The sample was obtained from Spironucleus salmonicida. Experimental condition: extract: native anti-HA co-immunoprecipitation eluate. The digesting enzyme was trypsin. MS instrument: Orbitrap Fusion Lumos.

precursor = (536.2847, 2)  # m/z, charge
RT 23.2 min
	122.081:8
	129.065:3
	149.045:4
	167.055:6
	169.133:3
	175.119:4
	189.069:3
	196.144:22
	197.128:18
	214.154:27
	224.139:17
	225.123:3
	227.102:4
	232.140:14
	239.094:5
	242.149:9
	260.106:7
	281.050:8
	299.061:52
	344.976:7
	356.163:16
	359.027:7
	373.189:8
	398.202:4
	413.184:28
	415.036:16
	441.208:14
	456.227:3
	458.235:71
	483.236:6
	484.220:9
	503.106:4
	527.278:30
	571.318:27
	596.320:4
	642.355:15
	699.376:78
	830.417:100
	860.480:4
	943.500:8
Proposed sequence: QLMGALPEGR
Certainty: secure
Mass error: +0.5 ppm; Intensity explained: 75%; Bonds covered: 8 of 9; Protein match: Uncharacterized protein (SS50377_11905, V6LUQ4); Protein positions: 280-289; Protein's organism: Spironucleus salmonicida; Order taken from the database: P7-E8
Matched peaks:
175.119	y1
232.140	y2
458.235	y4
571.318	y5
642.355	y6
699.376	y7
830.417	y8
943.500	y9
242.149	b2
373.189	b3
441.208	y4-NH3
224.139	b2-H2O
225.123	b2-NH3
356.163	b3-NH3
413.184	b4-NH3
483.236	b5-H2O
484.220	b5-NH3
596.320	b6-H2O
214.154	a2
527.278	prec-H2O^2
129.065	internal GA
189.069	internal MG
227.102	internal PE
260.106	internal MGA